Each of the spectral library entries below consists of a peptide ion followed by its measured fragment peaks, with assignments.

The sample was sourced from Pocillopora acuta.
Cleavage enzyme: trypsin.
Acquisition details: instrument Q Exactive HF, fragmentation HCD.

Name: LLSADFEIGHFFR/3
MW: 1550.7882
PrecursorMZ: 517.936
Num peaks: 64
110.071 123 imm H
116.071 55
118.086 68
120.081 999 imm F
122.081 240
129.102 404
131.082 165 SA-CO internal
133.086 881
134.045 119
136.075 137
143.118 43 IG-CO internal
145.086 113
147.113 73
159.077 166 SA internal
163.111 73
166.086 48
171.113 45 IG internal
173.129 79 LS-CO internal
175.119 153 y1
177.112 266
183.113 58 LS-H2O internal
197.128 46
199.180 736 a2
201.124 136 LS internal
204.134 74
208.866 103
227.175 160 b2
229.118 65
235.108 119 DF-CO internal
239.149 44
251.068 455
263.102 78 DF internal
274.102 240 SAD internal
277.117 95 FE internal
281.113 110
283.175 55
303.660 45 y4^2+
304.102 49
317.217 51
322.187 87 y2
327.201 55
339.203 54
388.713 51 y6^2+
392.145 51 DFE internal
393.176 54
421.171 44 SADF internal
469.253 126 y3
499.214 58
499.306 52
500.282 64
508.216 58
526.769 75 y8^2+
550.207 77
584.282 90 y9^2+
591.307 45
606.315 114 y4
616.366 83
663.333 636 y5
663.818 85
776.420 440 y6
834.441 50
905.462 279 y7
1052.531 131 y8
1167.555 117 y9
Probability correct: 0.99

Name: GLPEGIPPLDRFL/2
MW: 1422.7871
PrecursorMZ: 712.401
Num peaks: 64
101.071 48
102.055 69 imm E
110.072 87
116.071 24
120.081 280 imm F
129.102 357
130.086 27
136.076 153
143.118 79 a2
147.113 41
157.134 36
159.092 22
163.112 32
171.113 41 b2
173.093 24
173.129 32
175.119 41
183.113 23
183.149 25
185.129 20
185.165 31
187.072 23 EG internal
187.145 20
197.129 20
199.107 71 PE-CO internal
199.181 27
200.140 26
201.123 46 LD-CO internal
215.139 30
227.102 154 PE internal
228.134 28
229.119 22 LD internal
243.134 35
251.068 131
284.124 255 PEG internal
301.151 71
304.123 31
369.213 260 a4
397.208 159 b4
426.235 45 a5
429.248 109 y7^2+
435.273 55 y3
454.231 56 b5
462.285 67
537.304 19
537.638 25
539.319 116 a6
567.315 54 b6
607.353 46
627.351 27 y11^2+
694.363 20
744.405 27
760.437 68 y6
815.453 22
839.482 37 y7-H2O
840.470 56 y7-NH3
841.460 20
857.488 999 y7
946.501 35
959.542 23
970.554 24
1027.591 97 y9
1156.646 34 y10
1253.695 32 y11
Probability correct: 0.99